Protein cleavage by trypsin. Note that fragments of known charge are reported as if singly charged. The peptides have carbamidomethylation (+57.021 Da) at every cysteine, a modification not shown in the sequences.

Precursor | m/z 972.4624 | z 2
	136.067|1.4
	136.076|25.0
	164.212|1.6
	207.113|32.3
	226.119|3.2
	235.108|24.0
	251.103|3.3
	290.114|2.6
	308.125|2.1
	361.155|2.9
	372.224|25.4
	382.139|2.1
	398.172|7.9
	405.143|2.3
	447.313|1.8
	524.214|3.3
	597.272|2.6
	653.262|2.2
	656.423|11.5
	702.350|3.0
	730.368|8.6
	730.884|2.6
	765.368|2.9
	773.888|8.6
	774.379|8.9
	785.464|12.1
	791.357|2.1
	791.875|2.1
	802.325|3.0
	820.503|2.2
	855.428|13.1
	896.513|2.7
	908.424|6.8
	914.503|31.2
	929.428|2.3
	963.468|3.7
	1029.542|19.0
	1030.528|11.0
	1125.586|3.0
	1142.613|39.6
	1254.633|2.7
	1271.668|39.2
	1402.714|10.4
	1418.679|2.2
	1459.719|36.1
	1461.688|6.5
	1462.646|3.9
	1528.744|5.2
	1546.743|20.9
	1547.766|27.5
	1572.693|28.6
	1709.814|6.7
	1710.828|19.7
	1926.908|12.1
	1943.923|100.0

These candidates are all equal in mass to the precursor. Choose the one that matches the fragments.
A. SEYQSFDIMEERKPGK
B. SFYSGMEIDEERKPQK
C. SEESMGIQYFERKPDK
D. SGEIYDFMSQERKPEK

Choose B, SFYSGMEIDEERKPQK. The number of matched b and y ions is 0 for A, 17 for B, 0 for C and 1 for D.

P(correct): 0.99
Interpreted peaks:
| m/z | ion |
|---|---|
| 372.22 | y3 |
| 656.42 | y5 |
| 785.46 | y6 |
| 914.50 | y7 |
| 1029.54 | y8 |
| 1142.61 | y9 |
| 1271.67 | y10 |
| 1402.71 | y11 |
| 1459.72 | y12 |
| 730.37 | y12^2 |
| 1546.74 | y13 |
| 773.89 | y13^2 |
| 1709.81 | y14 |
| 855.43 | y14^2 |
| 235.11 | b2 |
| 398.17 | b3 |
| 1572.69 | b13 |
| 1125.59 | y9-17 |
| 1254.63 | y10-17 |
| 1528.74 | y13-18 |
| 765.37 | y13-17^2 |
| 524.21 | b5-18 |
| 207.11 | a2 |
| 963.47 | precursor-18^2 |
| 1943.92 | precursor |
| 226.12 | int(PQ) |
| 251.10 | int(YS) |
| 290.11 | int(YSG-18) |
| 308.13 | int(YSG) |
| 405.14 | int(SGME) |
| 136.08 | immonium Y |